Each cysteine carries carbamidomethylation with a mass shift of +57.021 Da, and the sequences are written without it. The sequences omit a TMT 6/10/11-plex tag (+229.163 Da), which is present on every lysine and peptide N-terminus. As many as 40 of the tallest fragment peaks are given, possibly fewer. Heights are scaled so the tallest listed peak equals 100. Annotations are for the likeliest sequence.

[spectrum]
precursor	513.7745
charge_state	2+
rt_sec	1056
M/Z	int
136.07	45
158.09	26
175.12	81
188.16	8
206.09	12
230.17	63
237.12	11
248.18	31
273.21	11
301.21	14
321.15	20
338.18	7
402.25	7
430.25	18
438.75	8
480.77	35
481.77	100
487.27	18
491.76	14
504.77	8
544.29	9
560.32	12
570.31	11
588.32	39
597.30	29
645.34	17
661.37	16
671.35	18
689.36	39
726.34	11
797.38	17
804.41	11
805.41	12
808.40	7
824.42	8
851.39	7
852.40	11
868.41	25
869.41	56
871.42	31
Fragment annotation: 175.12 is y1; 338.18 is y2; 597.30 is y5; 726.34 is y6; 301.21 is b1; 430.25 is b2; 487.27 is b3; 588.32 is b4; 689.36 is b5; 158.09 is y1-NH3; 321.15 is y2-NH3; 570.31 is b4-H2O; 671.35 is b5-H2O; 273.21 is a1; 402.25 is a2; 560.32 is a4; 661.37 is a5; 504.77 is p-H2O(2+); 136.07 is imm(Y); 230.17 is intact tag
Candidate: AEGTTYR (confidence 0.99)
PTMs: only the fixed ones | Explained intensity: 53% | Cleavages seen: 6 of 6 | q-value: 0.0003 | Measured neutral mass: 1025.534 Da | Stretches of unproven order: none

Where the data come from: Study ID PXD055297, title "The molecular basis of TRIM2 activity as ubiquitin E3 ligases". Species in the dataset: Homo sapiens and Mus musculus. The sample: method: TMT isobaric labelling, high pH reversed-phase fractionation, nanoLC-MS/MS DDA; fraction: fraction 3. Digestion was done with trypsin. Fragmentation | HCD.